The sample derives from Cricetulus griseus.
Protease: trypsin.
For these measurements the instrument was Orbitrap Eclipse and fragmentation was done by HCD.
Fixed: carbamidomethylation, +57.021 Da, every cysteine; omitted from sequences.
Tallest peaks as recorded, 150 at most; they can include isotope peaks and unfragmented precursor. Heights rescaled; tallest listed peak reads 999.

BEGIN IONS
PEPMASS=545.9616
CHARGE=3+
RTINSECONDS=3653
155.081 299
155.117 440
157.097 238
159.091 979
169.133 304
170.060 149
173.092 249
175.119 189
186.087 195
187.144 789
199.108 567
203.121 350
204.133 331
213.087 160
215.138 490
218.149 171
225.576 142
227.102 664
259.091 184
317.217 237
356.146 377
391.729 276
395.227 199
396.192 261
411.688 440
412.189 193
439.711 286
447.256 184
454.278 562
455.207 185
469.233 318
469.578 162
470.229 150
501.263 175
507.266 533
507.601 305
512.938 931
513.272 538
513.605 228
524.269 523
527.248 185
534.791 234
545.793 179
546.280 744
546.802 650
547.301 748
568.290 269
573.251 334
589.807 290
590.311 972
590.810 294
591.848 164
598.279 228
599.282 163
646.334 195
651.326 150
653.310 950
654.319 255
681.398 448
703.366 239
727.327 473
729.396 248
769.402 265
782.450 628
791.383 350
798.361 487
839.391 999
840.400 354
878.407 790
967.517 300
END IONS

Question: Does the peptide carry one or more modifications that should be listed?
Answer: No, there is none to report.

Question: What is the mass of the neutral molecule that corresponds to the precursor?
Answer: In daltons, 1634.863, from (m/z − 1.00728) × 3.

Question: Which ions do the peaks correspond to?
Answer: 204.133 is y2 +GK | 317.217 is y3 +L | 454.278 is y4 +H | 681.398 is y6 +NI | 782.450 is y7 +T | 391.729 is y7^2 | 967.517 is y9 +GQ | 534.791 is y10^2 +T | 512.938 is y14^3 | 455.207 is b4 | 568.290 is b5 +L | 651.326 is b6-H2O | 169.133 is a2 | 513.272 is y14^3 isotope | 513.605 is y14^3 2nd isotope

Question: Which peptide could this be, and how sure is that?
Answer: {"VPEELTGQTNIHLGK": "high"}